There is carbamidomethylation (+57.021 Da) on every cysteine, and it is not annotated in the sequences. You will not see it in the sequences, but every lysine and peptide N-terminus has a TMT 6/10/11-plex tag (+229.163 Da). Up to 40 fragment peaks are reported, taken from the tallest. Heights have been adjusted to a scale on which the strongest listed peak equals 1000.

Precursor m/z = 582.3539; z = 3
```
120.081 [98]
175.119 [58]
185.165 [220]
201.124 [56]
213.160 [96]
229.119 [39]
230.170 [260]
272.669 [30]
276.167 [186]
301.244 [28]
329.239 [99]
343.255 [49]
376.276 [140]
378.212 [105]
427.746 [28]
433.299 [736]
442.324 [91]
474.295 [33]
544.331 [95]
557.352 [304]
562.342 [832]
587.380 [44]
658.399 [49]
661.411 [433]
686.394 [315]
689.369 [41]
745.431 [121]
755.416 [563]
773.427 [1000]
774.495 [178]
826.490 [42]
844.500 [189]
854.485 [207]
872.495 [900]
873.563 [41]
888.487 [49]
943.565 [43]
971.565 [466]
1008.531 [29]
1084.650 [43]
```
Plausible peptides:
#1 VLDESVVLVEGK 0.99
Molecular formula: C73[13C]8H139N15[15N]2O24
Precursor mass error: +0.6 ppm
Cleavages seen: 11 of 11
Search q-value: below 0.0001
Protein: Heat shock protein 22 (Hsp22, P02515)
Position in protein: 80-91
Order not fixed by the main ion series: none
Interpreted peaks:
| m/z | ion |
|---|---|
| 185.165 | int(VL-CO) |
| 201.124 | int(LD-CO) |
| 213.160 | int(VL) |
| 229.119 | int(LD) |
| 230.170 | intact tag |
| 272.669 | y3-H2O++ |
| 301.244 | a1+ |
| 329.239 | b1+ |
| 376.276 | y1+ |
| 433.299 | y2+ |
| 442.324 | b2+ |
| 544.331 | y3-H2O+ |
| 557.352 | b3+ |
| 562.342 | y3+ |
| 658.399 | a4+ |
| 661.411 | y4+ |
| 686.394 | b4+ |
| 745.431 | a5+ |
| 755.416 | b5-H2O+ |
| 773.427 | b5+ |
| 774.495 | y5+ |
| 844.500 | a6+ |
| 854.485 | b6-H2O+ |
| 872.495 | b6+ |
| 873.563 | y6+ |
| 943.565 | a7+ |
| 971.565 | b7+ |
| 1084.650 | b8+ |

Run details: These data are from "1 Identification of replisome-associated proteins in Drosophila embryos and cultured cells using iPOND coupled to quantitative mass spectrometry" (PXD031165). Sampled organism(s): Drosophila melanogaster. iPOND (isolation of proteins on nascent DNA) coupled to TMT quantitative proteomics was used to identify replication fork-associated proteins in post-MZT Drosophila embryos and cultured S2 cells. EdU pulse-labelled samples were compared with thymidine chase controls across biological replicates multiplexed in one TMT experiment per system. The sample: extract: iPOND streptavidin pull-down of EdU-labelled nascent chromatin; multiplexed conditions: EdU pulse and thymidine chase replicates. Proteolysis was carried out with trypsin. Fragmented using HCD.